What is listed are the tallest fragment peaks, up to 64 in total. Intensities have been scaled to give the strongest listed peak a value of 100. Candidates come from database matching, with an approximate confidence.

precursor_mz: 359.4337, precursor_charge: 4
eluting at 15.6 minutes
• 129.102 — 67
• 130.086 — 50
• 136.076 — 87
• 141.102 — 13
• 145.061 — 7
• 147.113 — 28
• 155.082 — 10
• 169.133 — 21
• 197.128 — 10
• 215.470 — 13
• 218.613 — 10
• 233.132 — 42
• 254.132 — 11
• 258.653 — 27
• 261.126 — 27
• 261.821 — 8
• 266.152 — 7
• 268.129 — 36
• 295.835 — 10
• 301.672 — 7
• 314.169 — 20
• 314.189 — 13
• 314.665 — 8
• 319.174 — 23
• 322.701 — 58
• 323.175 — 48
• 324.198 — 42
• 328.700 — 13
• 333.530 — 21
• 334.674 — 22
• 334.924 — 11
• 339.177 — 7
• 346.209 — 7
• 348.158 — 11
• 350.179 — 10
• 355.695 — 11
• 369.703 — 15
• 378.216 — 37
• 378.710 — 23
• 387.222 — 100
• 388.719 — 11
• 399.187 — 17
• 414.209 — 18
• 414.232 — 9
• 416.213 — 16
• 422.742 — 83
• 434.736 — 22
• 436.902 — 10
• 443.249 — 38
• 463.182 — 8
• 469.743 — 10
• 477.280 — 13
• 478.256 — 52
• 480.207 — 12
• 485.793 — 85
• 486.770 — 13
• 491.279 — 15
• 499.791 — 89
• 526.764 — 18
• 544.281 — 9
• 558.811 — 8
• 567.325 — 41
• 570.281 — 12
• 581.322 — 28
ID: M(ox)LSDQAEARRNK
Confidence in the match: very strong
Alternative assignments: n/a
Calculated monoisotopic mass: 1433.7045 Da; Error: +0.8 ppm; Share of listed intensity explained: 41%; Cleavages seen: 7 of 11; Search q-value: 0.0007; From protein: Ribosomal protein L19 (LOC113496638, A0A7E5VTX2); Location: 154-165; Protein's organism: Trichoplusia ni; Precursor neutral mass: 1433.706 Da
Peak annotations: 147.113 [y1]; 322.701 [y5^2+]; 215.470 [y5^3+]; 387.222 [y6^2+]; 422.742 [y7^2+]; 486.770 [y8^2+]; 544.281 [y9^2+]; 261.126 [b2]; 348.158 [b3]; 463.182 [b4]; 129.102 [y1-H2O]; 130.086 [y1-NH3]; 314.189 [y5-NH3^2+]; 378.216 [y6-H2O^2+]; 378.710 [y6-NH3^2+]; 478.256 [y8-NH3^2+]; 197.128 [b2-CH4SO]; 399.187 [b4-CH4SO]; 233.132 [a2]

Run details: The sample under study is from Trichoplusia ni. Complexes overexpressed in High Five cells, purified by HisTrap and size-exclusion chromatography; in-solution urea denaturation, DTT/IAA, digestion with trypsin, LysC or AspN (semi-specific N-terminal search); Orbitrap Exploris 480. Experimental condition: strain: High Five cells; material: purified recombinant human UBR4/KCMF1/CALM1 complex with copurified insect proteins; extract: HisTrap affinity and size-exclusion purification. Digestion protease: trypsin. Peptides were fragmented with HCD and the spectra were recorded on Orbitrap Exploris 480.